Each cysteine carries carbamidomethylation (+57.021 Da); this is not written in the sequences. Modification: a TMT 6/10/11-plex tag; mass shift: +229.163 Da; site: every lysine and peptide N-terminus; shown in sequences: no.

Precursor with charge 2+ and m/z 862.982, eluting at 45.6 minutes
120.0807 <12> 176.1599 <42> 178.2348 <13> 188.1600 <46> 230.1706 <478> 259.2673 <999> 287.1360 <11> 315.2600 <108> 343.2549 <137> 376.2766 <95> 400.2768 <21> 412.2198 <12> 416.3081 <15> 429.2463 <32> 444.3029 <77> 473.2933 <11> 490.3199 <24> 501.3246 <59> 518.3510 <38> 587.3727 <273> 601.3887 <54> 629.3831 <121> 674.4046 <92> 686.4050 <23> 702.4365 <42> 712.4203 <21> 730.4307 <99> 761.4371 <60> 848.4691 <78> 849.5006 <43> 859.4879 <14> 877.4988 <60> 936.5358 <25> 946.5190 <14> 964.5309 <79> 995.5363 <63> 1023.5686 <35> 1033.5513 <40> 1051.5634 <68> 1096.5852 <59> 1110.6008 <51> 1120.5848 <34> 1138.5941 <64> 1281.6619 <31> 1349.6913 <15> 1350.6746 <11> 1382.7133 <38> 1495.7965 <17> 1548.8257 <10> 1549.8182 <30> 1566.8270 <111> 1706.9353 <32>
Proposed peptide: LTGQTFSSSPNK
Probability correct: 0.99
Intensity explained: 64%; Protein's organism: Bacillus subtilis; Order taken from the database: none
Ions assigned:
376.2766  y1 +K
490.3199  y2 +N
587.3727  y3 +P
674.4046  y4 +S
761.4371  y5 +S
848.4691  y6 +S
995.5363  y7 +F
1096.5852  y8 +T
1281.6619  y10 +GQ
1382.7133  y11 +T
343.2549  b1 +L
444.3029  b2 +T
501.3246  b3 +G
629.3831  b4 +Q
730.4307  b5 +T
877.4988  b6 +F
964.5309  b7 +S
1051.5634  b8 +S
1138.5941  b9 +S
1349.6913  b11 +PN
473.2933  y2-NH3
712.4203  b5-H2O
859.4879  b6-H2O
946.5190  b7-H2O
1033.5513  b8-H2O
1120.5848  b9-H2O
315.2600  a1
416.3081  a2
601.3887  a4
702.4365  a5
849.5006  a6
936.5358  a7
1023.5686  a8
1110.6008  a9
287.1360  internal TGQ
120.0807  immonium F
230.1706  cleaved tag

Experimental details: This one is from Bacillus subtilis PY79. Peptides were generated by digestion with trypsin. The instrument in this experiment was Orbitrap Fusion.